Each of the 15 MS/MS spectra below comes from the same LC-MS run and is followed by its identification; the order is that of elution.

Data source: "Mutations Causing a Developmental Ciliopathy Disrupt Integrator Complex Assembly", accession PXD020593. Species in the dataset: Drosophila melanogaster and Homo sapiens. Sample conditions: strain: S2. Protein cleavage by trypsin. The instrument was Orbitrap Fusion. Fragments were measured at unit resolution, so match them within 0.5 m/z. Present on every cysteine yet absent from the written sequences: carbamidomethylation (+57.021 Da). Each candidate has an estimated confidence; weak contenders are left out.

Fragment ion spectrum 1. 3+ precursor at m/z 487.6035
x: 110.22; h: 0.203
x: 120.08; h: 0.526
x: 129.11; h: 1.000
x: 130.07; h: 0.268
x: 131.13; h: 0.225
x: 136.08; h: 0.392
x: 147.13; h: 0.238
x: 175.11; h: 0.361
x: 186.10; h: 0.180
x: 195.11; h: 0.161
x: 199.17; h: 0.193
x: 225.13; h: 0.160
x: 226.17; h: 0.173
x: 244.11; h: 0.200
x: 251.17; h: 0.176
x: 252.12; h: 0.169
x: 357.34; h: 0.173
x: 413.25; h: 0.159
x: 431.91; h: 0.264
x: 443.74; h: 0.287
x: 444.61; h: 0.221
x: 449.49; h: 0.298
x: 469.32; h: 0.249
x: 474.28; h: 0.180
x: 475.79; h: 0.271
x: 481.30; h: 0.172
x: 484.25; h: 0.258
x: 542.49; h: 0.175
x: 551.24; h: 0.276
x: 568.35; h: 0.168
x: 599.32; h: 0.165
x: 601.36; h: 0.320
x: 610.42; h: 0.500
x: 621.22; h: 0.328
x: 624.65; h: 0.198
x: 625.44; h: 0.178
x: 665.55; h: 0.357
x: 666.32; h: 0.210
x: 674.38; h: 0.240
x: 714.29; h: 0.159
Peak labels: 175.11 y1 +R, 413.25 y3 +TH, 621.22 y5 +HA, 431.91 y7^2+ +KL, 610.42 y10^2+ +ELD, 674.38 y11^2+ +Q, 599.32 b5, 225.13 b2-NH3, 484.25 y4 or b4, 110.22 immonium H
Putative IDs:
1) LQELDKLHATHR, confident, 99%

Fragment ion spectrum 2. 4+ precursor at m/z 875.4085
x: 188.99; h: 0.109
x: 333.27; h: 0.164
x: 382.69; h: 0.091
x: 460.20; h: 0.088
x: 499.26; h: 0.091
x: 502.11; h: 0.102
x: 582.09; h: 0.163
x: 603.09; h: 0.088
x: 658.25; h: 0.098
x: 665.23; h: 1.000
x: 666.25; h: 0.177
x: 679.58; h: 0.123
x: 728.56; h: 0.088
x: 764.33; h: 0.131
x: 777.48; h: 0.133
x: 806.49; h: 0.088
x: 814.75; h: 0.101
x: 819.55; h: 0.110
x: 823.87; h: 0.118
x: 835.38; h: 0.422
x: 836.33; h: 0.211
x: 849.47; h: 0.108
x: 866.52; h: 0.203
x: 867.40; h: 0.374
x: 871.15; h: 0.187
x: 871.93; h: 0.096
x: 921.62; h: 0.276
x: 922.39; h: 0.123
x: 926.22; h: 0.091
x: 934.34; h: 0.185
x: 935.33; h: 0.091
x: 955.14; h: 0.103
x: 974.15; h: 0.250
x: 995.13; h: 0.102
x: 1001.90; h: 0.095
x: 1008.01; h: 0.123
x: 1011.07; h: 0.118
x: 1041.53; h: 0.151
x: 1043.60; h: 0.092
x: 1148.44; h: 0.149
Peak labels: 665.23 y5, 333.27 y5^2+, 764.33 y6 +V, 382.69 y6^2+, 835.38 y7 +A, 934.34 y8 +V, 921.62 y27^3+, 955.14 y28^3+ +T, 1041.53 y31^3+ +TTG, 188.99 b2 +ST, 777.48 b17^2+, 1148.44 b24^2+, 460.20 b5-H2O, 1008.01 y30^3+ or y19-H2O^2+, 871.15 prec-H2O^4+, 666.25 y5 isotope, 836.33 y7 isotope, 935.33 y8 isotope
Putative IDs:
1) STSTTTGTAADGAESQSQHNSSSTAAQVAVPQHQR, probable, 90%

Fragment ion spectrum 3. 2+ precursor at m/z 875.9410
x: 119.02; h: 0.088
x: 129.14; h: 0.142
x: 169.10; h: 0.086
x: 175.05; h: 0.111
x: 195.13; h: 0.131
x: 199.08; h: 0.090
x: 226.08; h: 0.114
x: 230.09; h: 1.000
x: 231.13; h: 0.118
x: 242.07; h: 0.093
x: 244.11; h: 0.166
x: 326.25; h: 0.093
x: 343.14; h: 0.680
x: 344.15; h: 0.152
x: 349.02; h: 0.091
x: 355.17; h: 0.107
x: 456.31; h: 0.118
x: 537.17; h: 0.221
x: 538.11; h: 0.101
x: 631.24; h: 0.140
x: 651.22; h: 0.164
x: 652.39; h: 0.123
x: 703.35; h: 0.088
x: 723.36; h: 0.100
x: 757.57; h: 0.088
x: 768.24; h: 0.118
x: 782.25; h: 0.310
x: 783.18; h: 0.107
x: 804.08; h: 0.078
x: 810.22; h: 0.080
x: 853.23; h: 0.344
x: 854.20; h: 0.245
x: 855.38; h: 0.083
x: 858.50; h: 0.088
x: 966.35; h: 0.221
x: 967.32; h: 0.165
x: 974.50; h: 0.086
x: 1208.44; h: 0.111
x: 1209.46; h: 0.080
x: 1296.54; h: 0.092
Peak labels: 175.05 y1 +R, 349.02 y3 +SS, 537.17 y5 +TS, 651.22 y6 +N, 782.25 y7 +M, 853.23 y8 +A, 966.35 y9 +L, 1208.44 y11 +NQ, 230.09 b2 +TQ, 343.14 b3 +I, 456.31 b4 +I, 244.11 y2-H2O, 768.24 b7-NH3, 538.11 y5 isotope, 783.18 y7 isotope, 967.32 y9 isotope, 1209.46 y11 isotope
Putative IDs:
1) TQIISNQLAMNTSSSR, confident, 99%

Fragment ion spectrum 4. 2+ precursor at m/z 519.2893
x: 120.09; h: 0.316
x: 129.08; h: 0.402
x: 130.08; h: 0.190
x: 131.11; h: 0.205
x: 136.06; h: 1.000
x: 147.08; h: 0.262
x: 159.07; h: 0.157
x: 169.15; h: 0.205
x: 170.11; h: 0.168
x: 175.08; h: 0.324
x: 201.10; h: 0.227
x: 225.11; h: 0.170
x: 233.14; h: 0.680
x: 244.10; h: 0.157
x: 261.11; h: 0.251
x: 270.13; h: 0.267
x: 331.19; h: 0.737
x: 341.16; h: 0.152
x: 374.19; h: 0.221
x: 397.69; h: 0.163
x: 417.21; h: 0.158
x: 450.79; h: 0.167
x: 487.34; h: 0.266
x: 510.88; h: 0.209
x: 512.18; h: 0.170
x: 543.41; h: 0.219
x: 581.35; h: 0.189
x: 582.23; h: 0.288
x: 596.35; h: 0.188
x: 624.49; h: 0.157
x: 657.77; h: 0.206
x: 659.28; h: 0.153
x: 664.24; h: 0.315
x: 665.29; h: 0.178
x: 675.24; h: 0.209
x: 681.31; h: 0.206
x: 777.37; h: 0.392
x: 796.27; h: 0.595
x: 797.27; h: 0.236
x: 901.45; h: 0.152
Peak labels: 147.08 y1 +K, 331.19 y3 +PS, 664.24 y6 +GYL, 777.37 y7 +L, 261.11 b2 +M(ox)L, 374.19 b3 +L, 129.08 y1-H2O, 120.09 a1, 233.14 a2, 136.06 immonium Y, 665.29 y6 isotope
Putative IDs:
1) M(ox)LLGYLPSK, confident, 98%

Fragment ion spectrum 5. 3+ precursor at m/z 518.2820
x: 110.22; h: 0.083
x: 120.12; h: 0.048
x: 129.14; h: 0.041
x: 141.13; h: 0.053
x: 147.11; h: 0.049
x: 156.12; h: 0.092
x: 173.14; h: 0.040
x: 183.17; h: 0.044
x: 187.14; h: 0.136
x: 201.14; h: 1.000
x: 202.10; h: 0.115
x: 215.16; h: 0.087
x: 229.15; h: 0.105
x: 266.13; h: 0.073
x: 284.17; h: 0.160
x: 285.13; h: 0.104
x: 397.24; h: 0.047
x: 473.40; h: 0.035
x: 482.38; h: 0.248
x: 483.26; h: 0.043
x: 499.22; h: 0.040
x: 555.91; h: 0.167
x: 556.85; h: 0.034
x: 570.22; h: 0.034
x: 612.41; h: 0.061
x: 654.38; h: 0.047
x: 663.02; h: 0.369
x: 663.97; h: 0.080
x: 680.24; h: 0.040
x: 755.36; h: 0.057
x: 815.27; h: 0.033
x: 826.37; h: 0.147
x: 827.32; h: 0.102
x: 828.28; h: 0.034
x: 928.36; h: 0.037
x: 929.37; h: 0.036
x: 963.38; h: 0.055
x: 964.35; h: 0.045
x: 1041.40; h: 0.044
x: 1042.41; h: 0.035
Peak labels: 147.11 y1 +K, 284.17 y2 +H, 397.24 y3 +L, 755.36 y6 +MNI, 826.37 y7 +A, 963.38 y8 +H, 482.38 y8^2+, 555.91 y9^2+ +F, 612.41 y10^2+ +L, 663.02 y11^2+ +T, 229.15 b2 +DI, 129.14 y1-H2O, 266.13 y2-H2O, 201.14 a2, 110.22 immonium H, 120.12 immonium F
Putative IDs:
1) DITLFHAMNILHK, confident, 99%

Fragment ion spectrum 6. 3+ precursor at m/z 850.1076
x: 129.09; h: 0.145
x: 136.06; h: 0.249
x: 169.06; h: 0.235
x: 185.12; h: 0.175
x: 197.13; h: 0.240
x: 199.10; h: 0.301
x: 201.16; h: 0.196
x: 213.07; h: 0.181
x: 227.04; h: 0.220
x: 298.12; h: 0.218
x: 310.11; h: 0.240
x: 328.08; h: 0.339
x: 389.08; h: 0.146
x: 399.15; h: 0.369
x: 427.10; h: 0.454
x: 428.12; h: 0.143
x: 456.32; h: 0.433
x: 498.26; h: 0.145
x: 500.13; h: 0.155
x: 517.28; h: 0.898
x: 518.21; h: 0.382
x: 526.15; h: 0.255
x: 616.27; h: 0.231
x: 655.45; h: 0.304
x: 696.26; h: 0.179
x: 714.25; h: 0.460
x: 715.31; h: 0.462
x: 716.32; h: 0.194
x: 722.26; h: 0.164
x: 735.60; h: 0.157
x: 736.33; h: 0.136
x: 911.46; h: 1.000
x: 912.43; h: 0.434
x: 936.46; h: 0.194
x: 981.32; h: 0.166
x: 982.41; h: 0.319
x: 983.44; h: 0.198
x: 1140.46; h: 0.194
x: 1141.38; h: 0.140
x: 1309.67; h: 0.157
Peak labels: 517.28 y5, 616.27 y6 +V, 715.31 y7 +V, 911.46 y9 +PV, 456.32 y9^2+, 982.41 y10 +A, 1309.67 y13 +PTE, 655.45 y13^2+, 389.08 b4, 714.25 b7 +EPV, 1140.46 b11, 129.09 y1-H2O, 500.13 b5-H2O, 696.26 b7-H2O, 716.32 y7 isotope, 912.43 y9 isotope, 983.44 y10 isotope, 1141.38 b11 isotope
Putative IDs:
1) TTADEPVPEAEVPTEAPVVVPSVSK, probable, 90%

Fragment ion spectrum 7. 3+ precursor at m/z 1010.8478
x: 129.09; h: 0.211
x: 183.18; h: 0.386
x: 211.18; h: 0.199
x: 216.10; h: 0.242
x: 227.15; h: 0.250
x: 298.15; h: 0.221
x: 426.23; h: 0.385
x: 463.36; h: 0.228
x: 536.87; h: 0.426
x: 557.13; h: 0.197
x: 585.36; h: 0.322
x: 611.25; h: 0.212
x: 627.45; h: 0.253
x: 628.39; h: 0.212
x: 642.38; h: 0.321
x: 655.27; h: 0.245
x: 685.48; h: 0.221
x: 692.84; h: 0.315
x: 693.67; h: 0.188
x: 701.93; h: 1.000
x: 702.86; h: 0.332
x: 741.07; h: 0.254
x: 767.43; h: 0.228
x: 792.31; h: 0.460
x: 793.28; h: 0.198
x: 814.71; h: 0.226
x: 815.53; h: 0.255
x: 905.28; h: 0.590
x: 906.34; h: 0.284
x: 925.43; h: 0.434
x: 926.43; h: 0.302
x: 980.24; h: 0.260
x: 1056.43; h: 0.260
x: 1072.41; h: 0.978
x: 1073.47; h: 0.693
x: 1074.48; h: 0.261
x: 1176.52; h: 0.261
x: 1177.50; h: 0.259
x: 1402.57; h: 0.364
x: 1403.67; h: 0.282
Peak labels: 792.31 y6, 905.28 y7 +I, 1176.52 y10 +GTI, 1402.57 y12 +PE, 701.93 y12^2+, 767.43 y13^2+ +M, 980.24 y17^2+, 655.27 b6, 925.43 b9 +GNV, 463.36 b9^2+, 1072.41 b10 +M(ox), 536.87 b10^2+, 585.36 b11^2+ +P, 685.48 b13^2+ +LS, 814.71 b15^2+ +QM, 129.09 y1-H2O, 793.28 y6 isotope, 906.34 y7 isotope, 926.43 b9 isotope, 1073.47 b10 isotope, 1403.67 y12 isotope
Putative IDs:
1) KATLQIGNVM(ox)PLSQMPEGTIICNLEEK, probable, 90%

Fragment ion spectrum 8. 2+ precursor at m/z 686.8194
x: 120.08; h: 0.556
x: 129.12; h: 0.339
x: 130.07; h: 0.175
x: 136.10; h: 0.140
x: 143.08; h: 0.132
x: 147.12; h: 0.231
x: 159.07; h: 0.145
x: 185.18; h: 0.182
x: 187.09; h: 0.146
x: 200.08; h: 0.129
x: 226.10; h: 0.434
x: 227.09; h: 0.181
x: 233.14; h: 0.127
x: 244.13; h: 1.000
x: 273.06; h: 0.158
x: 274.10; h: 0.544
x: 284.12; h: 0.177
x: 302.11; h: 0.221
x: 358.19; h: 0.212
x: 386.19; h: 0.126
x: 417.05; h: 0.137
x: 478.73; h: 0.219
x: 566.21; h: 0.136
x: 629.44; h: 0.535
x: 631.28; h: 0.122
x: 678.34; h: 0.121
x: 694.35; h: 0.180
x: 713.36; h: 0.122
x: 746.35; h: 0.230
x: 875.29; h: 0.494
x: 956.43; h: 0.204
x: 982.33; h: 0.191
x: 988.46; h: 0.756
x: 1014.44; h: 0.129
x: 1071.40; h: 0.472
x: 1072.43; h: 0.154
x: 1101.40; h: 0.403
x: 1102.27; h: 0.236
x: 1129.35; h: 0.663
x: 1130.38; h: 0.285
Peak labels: 147.12 y1 +K, 244.13 y2 +P, 694.35 y5 +RFF, 956.43 y7 +FD, 478.73 y7^2+, 1071.40 y8 +D, 629.44 y9^2+ +W, 302.11 b2 +DW, 417.05 b3 +D, 982.33 b7, 1129.35 b8 +F, 129.12 y1-H2O, 226.10 y2-H2O, 284.12 b2-H2O, 274.10 a2, 120.08 immonium F, 159.07 immonium W, 1072.43 y8 isotope, 1130.38 b8 isotope
Putative IDs:
1) DWDFDRFFPK, confident, 99%

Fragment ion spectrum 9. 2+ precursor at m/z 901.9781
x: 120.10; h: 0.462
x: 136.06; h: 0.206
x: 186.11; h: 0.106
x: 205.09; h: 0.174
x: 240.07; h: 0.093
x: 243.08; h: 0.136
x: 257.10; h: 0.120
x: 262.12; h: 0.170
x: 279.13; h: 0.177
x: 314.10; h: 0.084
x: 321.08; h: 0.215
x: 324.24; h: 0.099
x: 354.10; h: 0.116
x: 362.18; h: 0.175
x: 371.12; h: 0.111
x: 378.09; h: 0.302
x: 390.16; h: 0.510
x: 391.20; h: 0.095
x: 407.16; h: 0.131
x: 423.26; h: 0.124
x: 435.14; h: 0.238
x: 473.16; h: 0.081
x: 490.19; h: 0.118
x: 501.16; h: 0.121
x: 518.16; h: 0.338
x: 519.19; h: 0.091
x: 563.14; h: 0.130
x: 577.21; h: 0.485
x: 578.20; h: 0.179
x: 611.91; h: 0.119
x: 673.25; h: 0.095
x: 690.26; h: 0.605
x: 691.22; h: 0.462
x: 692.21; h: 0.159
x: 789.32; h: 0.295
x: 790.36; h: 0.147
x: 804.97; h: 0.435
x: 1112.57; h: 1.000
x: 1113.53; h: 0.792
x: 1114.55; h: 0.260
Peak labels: 362.18 y3 +NTK, 490.19 y4 +Q, 577.21 y5 +S, 690.26 y6 +L, 789.32 y7 +V, 1112.57 y10 +PIL, 321.08 b2 +(ac)-MF, 378.09 b3 +G, 435.14 b4 +G, 563.14 b5 +Q, 473.16 y4-NH3, 611.91 y11-H2O^2+, 407.16 a4, 673.25 b6-H2O or y6-NH3, 120.10 immonium F, 578.20 y5 isotope, 790.36 y7 isotope
Putative IDs:
1) (ac)-MFGGQQPILVLSQNTK, confident, 99%

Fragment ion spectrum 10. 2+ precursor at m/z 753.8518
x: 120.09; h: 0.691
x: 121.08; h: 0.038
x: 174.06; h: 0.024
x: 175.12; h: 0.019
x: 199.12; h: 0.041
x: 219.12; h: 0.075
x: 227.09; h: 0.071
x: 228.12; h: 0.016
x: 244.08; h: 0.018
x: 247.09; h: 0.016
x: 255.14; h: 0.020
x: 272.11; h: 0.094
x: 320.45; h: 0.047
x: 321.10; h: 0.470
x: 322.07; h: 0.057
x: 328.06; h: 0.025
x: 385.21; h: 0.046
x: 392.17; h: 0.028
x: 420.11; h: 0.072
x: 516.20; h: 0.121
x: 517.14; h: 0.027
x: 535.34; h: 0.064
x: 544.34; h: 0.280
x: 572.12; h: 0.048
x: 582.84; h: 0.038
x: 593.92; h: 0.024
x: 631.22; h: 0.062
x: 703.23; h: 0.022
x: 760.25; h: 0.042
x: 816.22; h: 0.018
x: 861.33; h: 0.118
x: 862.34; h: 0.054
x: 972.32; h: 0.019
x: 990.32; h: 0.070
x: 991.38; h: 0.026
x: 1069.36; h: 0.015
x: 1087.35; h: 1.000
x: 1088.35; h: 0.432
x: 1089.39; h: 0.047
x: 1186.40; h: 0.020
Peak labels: 272.11 y2 +PR, 385.21 y3 +L, 516.20 y4 +M, 631.22 y5 +D, 760.25 y6 +E, 861.33 y7 +T, 990.32 y8 +E, 1087.35 y9 +P, 544.34 y9^2+, 593.92 y10^2+ +V, 174.06 b1 +(ac)-M, 321.10 b2 +F, 420.11 b3 +V, 517.14 b4 +P, 255.14 y2-NH3, 972.32 y8-H2O, 1069.36 y9-H2O, 535.34 y9-H2O^2+, 392.17 a3, 120.09 immonium F, 862.34 y7 isotope, 1088.35 y9 isotope
Putative IDs:
1) (ac)-MFVPETEDMLPR, confident, 99%

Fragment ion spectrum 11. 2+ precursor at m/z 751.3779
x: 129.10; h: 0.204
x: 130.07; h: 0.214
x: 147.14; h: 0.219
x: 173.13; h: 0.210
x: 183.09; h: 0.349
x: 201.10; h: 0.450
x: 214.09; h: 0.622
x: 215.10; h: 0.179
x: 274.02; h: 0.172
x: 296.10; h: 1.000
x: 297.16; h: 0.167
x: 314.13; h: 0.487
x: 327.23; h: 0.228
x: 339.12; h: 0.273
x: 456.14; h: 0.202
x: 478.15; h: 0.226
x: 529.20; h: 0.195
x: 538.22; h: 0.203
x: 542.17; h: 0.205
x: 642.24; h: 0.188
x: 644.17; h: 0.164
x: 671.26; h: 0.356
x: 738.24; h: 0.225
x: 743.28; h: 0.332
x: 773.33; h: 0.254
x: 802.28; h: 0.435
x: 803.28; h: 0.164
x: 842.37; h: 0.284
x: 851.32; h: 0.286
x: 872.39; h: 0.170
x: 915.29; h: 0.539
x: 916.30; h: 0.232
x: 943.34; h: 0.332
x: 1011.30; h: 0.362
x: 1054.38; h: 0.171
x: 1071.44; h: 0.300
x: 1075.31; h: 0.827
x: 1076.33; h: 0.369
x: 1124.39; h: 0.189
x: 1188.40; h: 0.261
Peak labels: 147.14 y1 +K, 542.17 y4 +M(ox)TF, 671.26 y5 +E, 802.28 y6 +M, 915.29 y7 +L, 1075.31 y8 +C, 538.22 y8^2+, 1188.40 y9 +L, 201.10 b2 +IS, 314.13 b3 +L, 129.10 y1-H2O, 130.07 y1-NH3, 529.20 y8-H2O^2+, 642.24 y10-H2O^2+, 183.09 b2-H2O, 296.10 b3-H2O, 173.13 a2, 743.28 prec-NH3^2+, 803.28 y6 isotope, 916.30 y7 isotope, 1076.33 y8 isotope
Putative IDs:
1) ISLLCLMEM(ox)TFK, confident, 99%

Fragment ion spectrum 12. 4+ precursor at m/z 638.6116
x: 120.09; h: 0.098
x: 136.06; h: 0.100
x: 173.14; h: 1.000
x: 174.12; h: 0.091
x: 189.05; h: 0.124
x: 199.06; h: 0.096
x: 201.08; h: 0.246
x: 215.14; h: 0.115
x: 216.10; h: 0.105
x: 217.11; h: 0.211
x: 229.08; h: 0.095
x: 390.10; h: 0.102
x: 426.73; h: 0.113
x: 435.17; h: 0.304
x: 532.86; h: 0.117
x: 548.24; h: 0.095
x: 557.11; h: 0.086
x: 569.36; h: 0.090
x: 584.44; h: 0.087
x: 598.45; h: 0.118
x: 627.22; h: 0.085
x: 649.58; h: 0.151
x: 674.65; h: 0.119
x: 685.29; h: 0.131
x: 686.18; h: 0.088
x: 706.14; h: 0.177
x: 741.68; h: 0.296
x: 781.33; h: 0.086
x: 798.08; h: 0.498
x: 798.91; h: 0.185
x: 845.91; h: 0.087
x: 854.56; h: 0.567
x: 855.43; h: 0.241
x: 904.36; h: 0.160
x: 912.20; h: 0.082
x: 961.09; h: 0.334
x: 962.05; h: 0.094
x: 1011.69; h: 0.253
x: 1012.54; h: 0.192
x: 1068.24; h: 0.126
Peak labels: 435.17 y3 +PYR, 548.24 y4 +I, 685.29 y5 +H, 649.58 y10^2+, 706.14 y11^2+ +L, 741.68 y12^2+ +A, 798.08 y13^2+ +L, 854.56 y14^2+ +I, 904.36 y15^2+ +V, 961.09 y16^2+ +N, 1011.69 y17^2+ +T, 1068.24 y18^2+ +L, 201.08 b2 +SL, 173.14 a2, 136.06 immonium Y
Putative IDs:
1) SLSELTNVILALLQKQDHIPYR, confident, 99%

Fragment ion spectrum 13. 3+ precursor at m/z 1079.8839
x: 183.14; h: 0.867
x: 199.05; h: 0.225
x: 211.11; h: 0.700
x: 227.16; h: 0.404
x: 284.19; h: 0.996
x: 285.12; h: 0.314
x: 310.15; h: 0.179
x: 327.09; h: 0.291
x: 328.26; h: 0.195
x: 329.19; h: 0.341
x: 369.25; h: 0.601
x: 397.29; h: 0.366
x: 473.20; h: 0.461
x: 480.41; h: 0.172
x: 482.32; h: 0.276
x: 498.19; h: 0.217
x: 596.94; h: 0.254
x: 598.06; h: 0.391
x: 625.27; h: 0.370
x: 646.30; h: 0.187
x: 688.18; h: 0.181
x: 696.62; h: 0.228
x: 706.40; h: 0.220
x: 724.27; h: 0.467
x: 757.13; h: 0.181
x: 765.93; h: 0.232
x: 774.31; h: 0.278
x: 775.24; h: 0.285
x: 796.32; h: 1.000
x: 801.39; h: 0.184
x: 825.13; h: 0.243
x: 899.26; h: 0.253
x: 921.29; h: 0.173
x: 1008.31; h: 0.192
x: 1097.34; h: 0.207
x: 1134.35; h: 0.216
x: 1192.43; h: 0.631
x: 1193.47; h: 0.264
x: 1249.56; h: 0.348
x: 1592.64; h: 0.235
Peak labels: 473.20 y4, 774.31 y7 +SVD, 921.29 y8 +F, 1008.31 y9 +S, 1192.43 y11 +PS, 596.94 y11^2+, 1249.56 y12 +G, 625.27 y12^2+, 796.32 y15^2+ +PIM, 227.16 b2 +IL, 284.19 b3 +G, 397.29 b4 +L, 724.27 b7 +PET, 646.30 b13^2+, 775.24 b16^2+ +LGS, 706.40 b7-H2O, 765.93 b16-H2O^2+, 369.25 a4, 199.05 a2 or b4^2+, 1193.47 y11 isotope
Putative IDs:
1) ILGLPETPDNSGPLGSVPIMGPSSFSVDNIAR, probable, 90%

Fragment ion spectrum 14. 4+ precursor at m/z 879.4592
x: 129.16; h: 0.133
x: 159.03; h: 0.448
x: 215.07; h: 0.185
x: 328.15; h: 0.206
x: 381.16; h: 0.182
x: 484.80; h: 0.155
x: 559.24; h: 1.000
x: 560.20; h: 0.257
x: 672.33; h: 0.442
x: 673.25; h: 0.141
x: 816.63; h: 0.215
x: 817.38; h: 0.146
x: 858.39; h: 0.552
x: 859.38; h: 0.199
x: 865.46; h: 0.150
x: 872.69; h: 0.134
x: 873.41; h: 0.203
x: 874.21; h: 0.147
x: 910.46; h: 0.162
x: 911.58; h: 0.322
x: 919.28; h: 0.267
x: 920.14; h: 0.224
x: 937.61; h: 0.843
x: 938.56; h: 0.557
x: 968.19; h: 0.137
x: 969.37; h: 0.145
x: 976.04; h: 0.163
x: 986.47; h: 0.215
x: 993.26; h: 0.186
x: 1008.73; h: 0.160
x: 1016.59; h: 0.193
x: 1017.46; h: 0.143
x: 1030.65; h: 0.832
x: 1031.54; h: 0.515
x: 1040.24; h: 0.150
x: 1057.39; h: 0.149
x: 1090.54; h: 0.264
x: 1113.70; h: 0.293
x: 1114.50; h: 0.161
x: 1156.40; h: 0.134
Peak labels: 559.24 y5, 672.33 y6 +L, 858.39 y7 +W, 986.47 y8 +Q, 1057.39 y9 +A, 816.63 b14^2+, 873.41 b15^2+ +L, 937.61 b16^2+ +E, 1030.65 b17^2+ +W, 129.16 y1-H2O, 1113.70 b19-H2O^2+, 215.07 a2, 159.03 immonium W, 560.20 y5 isotope, 673.25 y6 isotope, 859.38 y7 isotope
Putative IDs:
1) KNTPFLYDLVMTHALEWPSLTAQWLPDVTK, probable, 90%

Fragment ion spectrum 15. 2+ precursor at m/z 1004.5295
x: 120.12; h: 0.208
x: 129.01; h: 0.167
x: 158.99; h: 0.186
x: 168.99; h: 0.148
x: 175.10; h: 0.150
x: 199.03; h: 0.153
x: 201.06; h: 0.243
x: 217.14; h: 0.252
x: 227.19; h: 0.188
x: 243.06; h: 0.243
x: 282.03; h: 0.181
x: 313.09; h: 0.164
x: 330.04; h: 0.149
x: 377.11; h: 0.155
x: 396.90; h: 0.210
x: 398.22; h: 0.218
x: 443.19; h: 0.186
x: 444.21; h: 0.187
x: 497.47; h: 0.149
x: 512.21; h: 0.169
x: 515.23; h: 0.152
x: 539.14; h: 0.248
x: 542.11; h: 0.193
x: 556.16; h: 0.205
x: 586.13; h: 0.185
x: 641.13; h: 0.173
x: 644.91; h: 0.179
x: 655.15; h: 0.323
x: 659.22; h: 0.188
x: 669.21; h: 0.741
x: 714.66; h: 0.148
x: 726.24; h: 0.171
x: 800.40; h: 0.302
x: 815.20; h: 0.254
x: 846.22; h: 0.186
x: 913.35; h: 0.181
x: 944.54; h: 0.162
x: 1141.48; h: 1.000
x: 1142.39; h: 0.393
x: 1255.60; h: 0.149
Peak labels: 669.21 y5, 800.40 y6 +M, 913.35 y7 +L, 1141.48 y9 +PM, 227.19 b2 +LL, 556.16 b5 +EEA, 655.15 b6 +V, 129.01 y1-H2O, 539.14 b5-NH3, 199.03 a2, 120.12 immonium F, 1142.39 y9 isotope
Putative IDs:
1) LLEEAVVLPMLMPDYFK, probable, 90%